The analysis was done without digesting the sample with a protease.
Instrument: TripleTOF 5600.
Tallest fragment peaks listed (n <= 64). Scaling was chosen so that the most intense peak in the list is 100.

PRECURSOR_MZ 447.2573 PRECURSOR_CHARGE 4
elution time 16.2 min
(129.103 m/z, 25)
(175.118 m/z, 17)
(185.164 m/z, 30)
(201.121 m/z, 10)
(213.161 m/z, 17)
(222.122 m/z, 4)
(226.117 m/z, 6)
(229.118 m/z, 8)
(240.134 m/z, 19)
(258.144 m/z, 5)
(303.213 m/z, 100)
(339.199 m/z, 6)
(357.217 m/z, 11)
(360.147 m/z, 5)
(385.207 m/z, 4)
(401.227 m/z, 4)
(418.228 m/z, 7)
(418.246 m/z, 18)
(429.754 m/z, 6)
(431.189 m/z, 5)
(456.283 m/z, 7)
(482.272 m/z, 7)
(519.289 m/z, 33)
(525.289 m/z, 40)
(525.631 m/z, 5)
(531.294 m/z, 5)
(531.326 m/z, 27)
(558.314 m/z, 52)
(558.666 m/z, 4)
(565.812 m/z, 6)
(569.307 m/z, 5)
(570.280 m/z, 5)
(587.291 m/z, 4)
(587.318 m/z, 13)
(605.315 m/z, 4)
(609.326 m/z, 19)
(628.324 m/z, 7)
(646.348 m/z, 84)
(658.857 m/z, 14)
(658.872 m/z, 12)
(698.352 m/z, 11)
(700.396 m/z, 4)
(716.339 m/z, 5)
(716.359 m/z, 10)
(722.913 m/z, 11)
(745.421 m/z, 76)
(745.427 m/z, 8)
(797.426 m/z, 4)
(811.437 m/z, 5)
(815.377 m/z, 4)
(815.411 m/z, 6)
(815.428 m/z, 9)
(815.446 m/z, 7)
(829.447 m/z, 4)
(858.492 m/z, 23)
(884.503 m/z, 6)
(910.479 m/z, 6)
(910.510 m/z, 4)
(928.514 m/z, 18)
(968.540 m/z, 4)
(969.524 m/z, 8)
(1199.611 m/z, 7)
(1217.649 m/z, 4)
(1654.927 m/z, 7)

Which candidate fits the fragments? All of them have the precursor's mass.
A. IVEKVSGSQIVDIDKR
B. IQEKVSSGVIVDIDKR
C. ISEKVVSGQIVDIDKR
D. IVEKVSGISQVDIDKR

A.

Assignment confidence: 99%
Marked peaks: [(175.118, "y1 +R"), (303.213, "y2 +K"), (418.246, "y3 +D"), (531.326, "y4 +I"), (646.348, "y5 +D"), (745.421, "y6 +V"), (858.492, "y7 +I"), (429.754, "y7^2"), (565.812, "y10^2 +GSQ"), (1217.649, "y11 +S"), (609.326, "y11^2"), (658.857, "y12^2 +V"), (722.913, "y13^2 +K"), (482.272, "y13^3"), (525.289, "y14^3 +E"), (558.314, "y15^3 +V"), (213.161, "b2 +IV"), (357.217, "b7^2"), (928.514, "b9 +SQ"), (968.540, "y8-H2O"), (969.524, "y8-NH3"), (1654.927, "y15-H2O"), (910.510, "b9-H2O"), (185.164, "a2"), (229.118, "int(VE)"), (240.134, "int(EK-H2O)"), (258.144, "int(EK)"), (456.283, "int(VEKV)")]